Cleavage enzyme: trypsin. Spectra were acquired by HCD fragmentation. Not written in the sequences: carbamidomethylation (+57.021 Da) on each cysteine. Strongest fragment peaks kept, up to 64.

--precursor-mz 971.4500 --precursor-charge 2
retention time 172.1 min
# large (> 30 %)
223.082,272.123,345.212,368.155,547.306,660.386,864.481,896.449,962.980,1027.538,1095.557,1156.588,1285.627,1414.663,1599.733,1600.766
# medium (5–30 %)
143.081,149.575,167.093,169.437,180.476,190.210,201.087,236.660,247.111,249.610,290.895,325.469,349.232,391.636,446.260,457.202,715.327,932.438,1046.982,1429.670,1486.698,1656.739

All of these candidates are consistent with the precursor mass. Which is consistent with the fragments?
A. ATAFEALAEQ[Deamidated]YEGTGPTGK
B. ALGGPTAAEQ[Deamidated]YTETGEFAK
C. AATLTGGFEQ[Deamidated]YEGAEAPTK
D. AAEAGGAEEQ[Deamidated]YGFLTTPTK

Answer: D

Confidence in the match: probable, 90%
Explained peaks:
y(12) 1414.663
b(3) 272.123
y(15) 1599.733
y(9) 1027.538
y(3) 345.212
y(11) 1285.627
y(8) 864.481
y(10) 1156.588
y(5) 547.306
y(6) 660.386
b(2) 143.081
internal AE 201.087
b(6) 457.202
y(4) 446.260